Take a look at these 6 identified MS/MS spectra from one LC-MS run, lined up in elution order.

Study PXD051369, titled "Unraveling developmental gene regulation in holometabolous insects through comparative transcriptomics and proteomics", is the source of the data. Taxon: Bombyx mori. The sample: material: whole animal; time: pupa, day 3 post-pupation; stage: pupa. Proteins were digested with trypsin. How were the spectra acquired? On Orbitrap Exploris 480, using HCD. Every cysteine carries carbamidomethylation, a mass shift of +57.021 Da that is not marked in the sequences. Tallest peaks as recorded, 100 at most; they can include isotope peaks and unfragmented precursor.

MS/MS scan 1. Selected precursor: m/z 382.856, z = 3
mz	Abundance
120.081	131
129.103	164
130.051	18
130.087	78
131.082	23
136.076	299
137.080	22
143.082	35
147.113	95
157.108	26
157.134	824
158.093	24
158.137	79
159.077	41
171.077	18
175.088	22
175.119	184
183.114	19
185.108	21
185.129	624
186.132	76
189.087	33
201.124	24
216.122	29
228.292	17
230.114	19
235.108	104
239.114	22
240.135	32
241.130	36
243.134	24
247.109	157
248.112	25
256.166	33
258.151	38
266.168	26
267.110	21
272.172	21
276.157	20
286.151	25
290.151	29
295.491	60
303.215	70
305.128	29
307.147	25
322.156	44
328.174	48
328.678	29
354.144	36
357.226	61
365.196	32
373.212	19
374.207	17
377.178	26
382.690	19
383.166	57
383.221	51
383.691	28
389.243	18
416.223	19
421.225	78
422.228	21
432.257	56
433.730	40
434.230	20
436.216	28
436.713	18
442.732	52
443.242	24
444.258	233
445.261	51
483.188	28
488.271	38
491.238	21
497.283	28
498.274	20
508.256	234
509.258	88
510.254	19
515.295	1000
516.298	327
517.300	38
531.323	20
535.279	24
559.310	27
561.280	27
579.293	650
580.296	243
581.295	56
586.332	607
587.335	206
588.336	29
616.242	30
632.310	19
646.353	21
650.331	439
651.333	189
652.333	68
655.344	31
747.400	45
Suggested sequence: DFHTDVEKR
ID confidence: probable, 90%
Matched peaks:
  120.081 F immonium
  157.108 y1-H2O
  158.093 y1-NH3
  175.119 y1
  235.108 a2
  266.168 y4^2
  295.491 y7^3
  303.215 y2
  365.196 y6-H2O^2
  374.207 y6^2
  377.178 p-NH3^3
  432.257 y3
  433.730 y7-H2O^2
  434.230 y7-H2O^2 isotope
  442.732 y7^2
  531.323 y4
  616.242 b5
  646.353 y5
  747.400 y6
Likely co-fragmented peptide: LAASVM(+15.99)R/2 at m/z 382.21, with b2 185.129, b3 256.166, y2 322.156, y3 421.225, y4 508.256, y5 579.293, y6 650.331

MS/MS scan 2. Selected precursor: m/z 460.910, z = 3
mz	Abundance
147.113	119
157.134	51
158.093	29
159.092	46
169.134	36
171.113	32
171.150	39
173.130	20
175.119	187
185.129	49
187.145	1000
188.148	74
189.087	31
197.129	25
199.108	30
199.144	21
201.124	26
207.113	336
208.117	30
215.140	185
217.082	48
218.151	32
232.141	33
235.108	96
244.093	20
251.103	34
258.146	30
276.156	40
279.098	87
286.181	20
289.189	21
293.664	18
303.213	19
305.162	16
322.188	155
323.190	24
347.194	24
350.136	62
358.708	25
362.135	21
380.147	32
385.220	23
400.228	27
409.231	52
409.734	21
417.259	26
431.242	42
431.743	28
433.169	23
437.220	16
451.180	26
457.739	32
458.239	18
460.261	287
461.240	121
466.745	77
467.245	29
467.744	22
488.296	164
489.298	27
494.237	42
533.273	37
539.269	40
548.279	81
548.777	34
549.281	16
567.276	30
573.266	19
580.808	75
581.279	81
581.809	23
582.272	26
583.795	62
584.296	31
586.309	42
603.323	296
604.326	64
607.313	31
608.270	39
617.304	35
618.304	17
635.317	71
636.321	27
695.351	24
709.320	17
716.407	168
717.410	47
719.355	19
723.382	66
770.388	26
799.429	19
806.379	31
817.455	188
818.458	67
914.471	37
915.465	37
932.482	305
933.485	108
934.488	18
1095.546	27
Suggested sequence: TLAYDTLDANKR
ID confidence: secure, 99%
Matched peaks:
  157.134 int. LA-CO
  158.093 y1-NH3
  175.119 y1
  185.129 int. LA
  187.145 a2
  188.148 a2 isotope
  189.087 int. DT-CO
  197.129 b2-H2O
  207.113 int. AY-CO
  208.117 int. AY-CO isotope
  215.140 b2
  217.082 int. DT
  235.108 int. AY
  251.103 int. YD-CO
  279.098 int. YD
  286.181 b3
  303.213 y2
  350.136 int. AYD
  358.708 y6^2
  362.135 int. YDT-H2O
  380.147 int. YDT
  400.228 y3-NH3
  409.231 y7^2
  409.734 y7^2 isotope
  417.259 y3
  451.180 int. AYDT
  457.739 y8-H2O^2
  458.239 y8-H2O^2 isotope
  466.745 y8^2
  467.245 y8^2 isotope
  467.744 y8^2 2nd isotope
  488.296 y4
  489.298 y4 isotope
  539.269 y9-H2O^2
  548.279 y9^2
  548.777 y9^2 isotope
  549.281 y9^2 2nd isotope
  583.795 y10^2
  584.296 y10^2 isotope
  603.323 y5
  604.326 y5 isotope
  716.407 y6
  717.410 y6 isotope
  817.455 y7
  818.458 y7 isotope
  914.471 y8-H2O
  932.482 y8
  933.485 y8 isotope
  934.488 y8 2nd isotope
  1095.546 y9

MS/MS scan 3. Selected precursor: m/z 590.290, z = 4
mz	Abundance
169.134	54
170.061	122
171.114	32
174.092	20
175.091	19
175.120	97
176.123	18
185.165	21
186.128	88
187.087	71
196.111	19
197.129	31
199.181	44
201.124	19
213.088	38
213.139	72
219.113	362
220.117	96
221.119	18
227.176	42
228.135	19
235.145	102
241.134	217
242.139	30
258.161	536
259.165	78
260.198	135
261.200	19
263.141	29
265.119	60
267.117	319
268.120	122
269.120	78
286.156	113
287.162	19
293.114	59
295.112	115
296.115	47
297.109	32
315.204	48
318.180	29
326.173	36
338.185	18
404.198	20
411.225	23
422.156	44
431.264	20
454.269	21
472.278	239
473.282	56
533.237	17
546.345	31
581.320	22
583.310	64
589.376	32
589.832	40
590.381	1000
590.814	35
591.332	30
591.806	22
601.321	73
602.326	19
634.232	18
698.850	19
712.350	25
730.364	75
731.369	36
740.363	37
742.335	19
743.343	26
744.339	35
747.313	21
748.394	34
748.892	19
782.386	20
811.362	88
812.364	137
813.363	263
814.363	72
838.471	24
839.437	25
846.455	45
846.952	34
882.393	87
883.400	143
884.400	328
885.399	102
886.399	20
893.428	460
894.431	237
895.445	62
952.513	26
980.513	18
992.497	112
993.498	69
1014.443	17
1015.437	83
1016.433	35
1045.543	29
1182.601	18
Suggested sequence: VYEDCPVVDVHYSHNLLGNK
ID confidence: probable, 90%
Matched peaks:
  235.145 a2
  263.141 b2
  318.180 y3
  431.264 y4
  698.850 y12^2
  748.394 y13^2
  748.892 y13^2 isotope
  846.455 y15^2
  846.952 y15^2 isotope
  1045.543 y9
  1182.601 y10
Likely co-fragmented peptide: WVYEEPDLK/2 at m/z 589.79, with y2 260.198, b2 286.156, y4 472.278, y5 601.321, y6 730.364, y7 893.428, y8 992.497

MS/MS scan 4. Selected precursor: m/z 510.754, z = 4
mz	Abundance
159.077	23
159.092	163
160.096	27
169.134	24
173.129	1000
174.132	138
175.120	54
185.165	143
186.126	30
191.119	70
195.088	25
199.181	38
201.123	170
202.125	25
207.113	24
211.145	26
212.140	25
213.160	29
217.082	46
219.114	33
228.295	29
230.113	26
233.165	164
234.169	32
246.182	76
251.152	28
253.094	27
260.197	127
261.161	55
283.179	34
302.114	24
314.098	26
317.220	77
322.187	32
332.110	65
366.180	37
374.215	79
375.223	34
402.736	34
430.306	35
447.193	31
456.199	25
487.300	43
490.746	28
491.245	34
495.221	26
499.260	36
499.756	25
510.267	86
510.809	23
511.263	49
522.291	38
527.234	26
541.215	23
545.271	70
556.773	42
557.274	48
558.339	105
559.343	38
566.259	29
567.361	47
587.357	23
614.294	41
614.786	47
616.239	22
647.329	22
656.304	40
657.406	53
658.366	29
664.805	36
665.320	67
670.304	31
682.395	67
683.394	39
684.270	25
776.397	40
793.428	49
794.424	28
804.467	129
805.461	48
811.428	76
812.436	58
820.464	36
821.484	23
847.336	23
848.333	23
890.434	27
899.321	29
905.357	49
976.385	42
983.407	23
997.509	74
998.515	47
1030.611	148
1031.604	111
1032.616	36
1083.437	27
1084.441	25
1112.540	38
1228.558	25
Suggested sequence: LFAGTMGHEYEPGKFDLK
ID confidence: probable, 90%
Matched peaks:
  233.165 a2
  234.169 a2 isotope
  260.197 y2
  261.161 b2
  402.736 y7^2
  522.291 y4
  804.467 y7
  890.434 y16^2
Likely co-fragmented peptide: IVGTKPLYVALAQR/3 at m/z 510.31, with y1 175.120, b2 213.160, y3 374.215, y4 487.300, y5 558.339, y6 657.406, y9 1030.611

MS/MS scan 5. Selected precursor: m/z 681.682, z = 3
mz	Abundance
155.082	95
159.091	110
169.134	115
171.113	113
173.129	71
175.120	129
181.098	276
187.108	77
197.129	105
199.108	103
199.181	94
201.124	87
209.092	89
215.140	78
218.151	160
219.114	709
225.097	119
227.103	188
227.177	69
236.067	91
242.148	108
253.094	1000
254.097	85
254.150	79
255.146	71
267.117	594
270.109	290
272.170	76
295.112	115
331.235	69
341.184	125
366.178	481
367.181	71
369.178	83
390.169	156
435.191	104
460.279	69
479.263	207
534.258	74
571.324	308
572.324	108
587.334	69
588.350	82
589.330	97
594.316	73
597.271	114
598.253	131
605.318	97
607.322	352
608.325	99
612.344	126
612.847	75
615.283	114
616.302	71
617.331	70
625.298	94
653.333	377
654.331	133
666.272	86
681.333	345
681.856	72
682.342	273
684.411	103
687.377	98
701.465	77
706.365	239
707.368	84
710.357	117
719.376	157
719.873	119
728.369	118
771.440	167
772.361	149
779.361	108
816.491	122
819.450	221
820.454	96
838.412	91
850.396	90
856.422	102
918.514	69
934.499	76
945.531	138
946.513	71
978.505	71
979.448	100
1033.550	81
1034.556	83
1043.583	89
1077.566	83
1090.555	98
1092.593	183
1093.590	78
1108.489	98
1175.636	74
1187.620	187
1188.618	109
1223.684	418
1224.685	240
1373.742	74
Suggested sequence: QPPEYLQPGDVLTSEIEK
ID confidence: secure, 99%
Matched peaks:
  209.092 b2-NH3
  435.191 b4-NH3
  594.316 y11^2
  597.271 b5-H2O
  598.253 b5-NH3
  605.318 y5
  615.283 b5
  706.365 y6
  707.368 y6 isotope
  710.357 b6-H2O
  728.369 b6
  819.450 y7
  820.454 y7 isotope
  838.412 b7-H2O
  856.422 b7
  918.514 y8
  1033.550 y9
  1034.556 y9 isotope
  1090.555 y10
  1108.489 b10-NH3
  1187.620 y11
  1188.618 y11 isotope

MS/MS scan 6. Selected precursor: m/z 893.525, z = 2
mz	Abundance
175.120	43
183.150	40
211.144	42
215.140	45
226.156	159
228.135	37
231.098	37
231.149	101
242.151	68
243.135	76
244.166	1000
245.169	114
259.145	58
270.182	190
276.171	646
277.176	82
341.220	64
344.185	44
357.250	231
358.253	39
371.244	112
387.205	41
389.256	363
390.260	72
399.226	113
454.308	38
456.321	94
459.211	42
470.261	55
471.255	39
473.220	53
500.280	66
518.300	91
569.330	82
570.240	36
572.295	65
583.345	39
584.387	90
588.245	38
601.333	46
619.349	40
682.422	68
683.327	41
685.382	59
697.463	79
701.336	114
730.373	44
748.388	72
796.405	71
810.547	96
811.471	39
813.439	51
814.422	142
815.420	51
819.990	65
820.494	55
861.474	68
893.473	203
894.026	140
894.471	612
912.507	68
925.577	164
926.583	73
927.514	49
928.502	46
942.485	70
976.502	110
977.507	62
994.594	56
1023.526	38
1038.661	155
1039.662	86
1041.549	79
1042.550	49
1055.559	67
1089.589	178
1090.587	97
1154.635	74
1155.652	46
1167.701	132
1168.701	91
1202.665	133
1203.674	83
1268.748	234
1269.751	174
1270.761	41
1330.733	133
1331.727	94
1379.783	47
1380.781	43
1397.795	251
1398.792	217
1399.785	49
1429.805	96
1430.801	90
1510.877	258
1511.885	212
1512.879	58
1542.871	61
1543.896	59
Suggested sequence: FKIETEIDLLQVLPK
ID confidence: secure, 99%
Matched peaks:
  183.150 int. LP-CO
  211.144 int. LP
  215.140 int. IE-CO
  226.156 y2-H2O
  228.135 int. QV
  231.098 int. ET
  242.151 int. LQ
  243.135 int. IE
  244.166 y2
  245.169 y2 isotope
  259.145 b2-NH3
  276.171 b2
  277.176 b2 isotope
  341.220 int. LQV
  344.185 int. IET
  357.250 y3
  358.253 y3 isotope
  371.244 b3-H2O
  389.256 b3
  390.260 b3 isotope
  456.321 y4
  459.211 int. TEID
  470.261 int. DLLQ
  518.300 b4
  601.333 b5-H2O
  619.349 b5
  697.463 y6
  730.373 b6-H2O
  748.388 b6
  810.547 y7
  811.471 b14-H2O^2
  819.990 y14^2
  820.494 y14^2 isotope
  861.474 b7
  925.577 y8
  926.583 y8 isotope
  976.502 b8
  977.507 b8 isotope
  1038.661 y9
  1039.662 y9 isotope
  1089.589 b9
  1090.587 b9 isotope
  1167.701 y10
  1168.701 y10 isotope
  1202.665 b10
  1203.674 b10 isotope
  1268.748 y11
  1269.751 y11 isotope
  1270.761 y11 2nd isotope
  1330.733 b11
  1331.727 b11 isotope
  1379.783 y12-H2O
  1380.781 y12-H2O isotope
  1397.795 y12
  1398.792 y12 isotope
  1399.785 y12 2nd isotope
  1429.805 b12
  1430.801 b12 isotope
  1510.877 y13
  1511.885 y13 isotope
  1512.879 y13 2nd isotope
  1542.871 b13